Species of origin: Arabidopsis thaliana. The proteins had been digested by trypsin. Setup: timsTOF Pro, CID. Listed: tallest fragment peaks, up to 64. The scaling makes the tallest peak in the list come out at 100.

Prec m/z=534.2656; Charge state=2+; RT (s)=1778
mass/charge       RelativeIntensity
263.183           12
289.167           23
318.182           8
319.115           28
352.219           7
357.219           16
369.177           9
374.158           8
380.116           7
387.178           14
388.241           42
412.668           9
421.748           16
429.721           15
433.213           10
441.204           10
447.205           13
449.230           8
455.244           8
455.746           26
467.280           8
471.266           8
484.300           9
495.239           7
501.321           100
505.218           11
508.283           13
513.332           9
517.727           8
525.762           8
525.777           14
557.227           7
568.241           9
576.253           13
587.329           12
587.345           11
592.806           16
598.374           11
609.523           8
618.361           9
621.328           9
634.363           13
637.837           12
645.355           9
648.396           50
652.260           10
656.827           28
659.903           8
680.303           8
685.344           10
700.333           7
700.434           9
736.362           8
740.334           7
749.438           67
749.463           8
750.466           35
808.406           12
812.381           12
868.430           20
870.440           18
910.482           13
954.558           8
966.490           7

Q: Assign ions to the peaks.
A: y3 (289.167); y4 (388.241); y5 (501.321); y6 (648.396); y7 (749.438); y8^2 (455.244); y9 (966.490); b3 (319.115); b6 (680.303); y5-17 (484.300); precursor-17^2 (525.762)

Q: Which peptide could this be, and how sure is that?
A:
1. TGC(cam)TFLVGGR, very high, 99%

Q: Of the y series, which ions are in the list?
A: y3, y4, y5, y6, y7, y8 and y9.

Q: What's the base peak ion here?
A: The ion at m/z 501.321 is y5, corresponding to the last 5 residues (LVGGR), charge 1+.

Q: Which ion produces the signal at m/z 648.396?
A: m/z 648.396 is identified as y6, representing the last 6 residues (FLVGGR), charge 1+.